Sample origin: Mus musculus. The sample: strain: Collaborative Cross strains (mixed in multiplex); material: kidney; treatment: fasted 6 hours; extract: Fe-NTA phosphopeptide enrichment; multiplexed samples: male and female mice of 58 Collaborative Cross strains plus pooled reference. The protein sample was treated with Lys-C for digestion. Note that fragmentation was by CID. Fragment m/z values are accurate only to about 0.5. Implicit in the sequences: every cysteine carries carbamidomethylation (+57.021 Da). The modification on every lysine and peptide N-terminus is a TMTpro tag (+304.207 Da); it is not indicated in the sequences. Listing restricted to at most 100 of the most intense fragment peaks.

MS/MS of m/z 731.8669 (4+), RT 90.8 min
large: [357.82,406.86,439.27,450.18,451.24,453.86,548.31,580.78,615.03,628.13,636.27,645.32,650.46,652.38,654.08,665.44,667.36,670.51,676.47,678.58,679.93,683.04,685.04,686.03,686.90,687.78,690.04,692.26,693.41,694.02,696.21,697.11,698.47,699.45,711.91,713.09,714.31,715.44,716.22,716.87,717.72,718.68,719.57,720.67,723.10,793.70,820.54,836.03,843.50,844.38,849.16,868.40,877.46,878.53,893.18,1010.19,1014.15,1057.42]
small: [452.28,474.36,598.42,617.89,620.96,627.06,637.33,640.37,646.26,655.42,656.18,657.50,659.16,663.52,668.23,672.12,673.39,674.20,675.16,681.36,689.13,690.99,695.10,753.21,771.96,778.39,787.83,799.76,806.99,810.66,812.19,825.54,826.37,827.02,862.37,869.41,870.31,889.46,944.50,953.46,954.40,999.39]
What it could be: {"IDFSTPFQVEEVDDVSPS(+79.97)PK": "75%"}
Precursor neutral mass: 2923.438 Da
Interpreted peaks: 406.86 is y4++, 451.24 is y1+, 452.28 is y1+ 13C, 548.31 is y2+, 652.38 is a3+, 793.70 is y11++, 849.16 is b12++, 868.40 is b5+, 869.41 is b5+ 13C, 1057.42 is b16++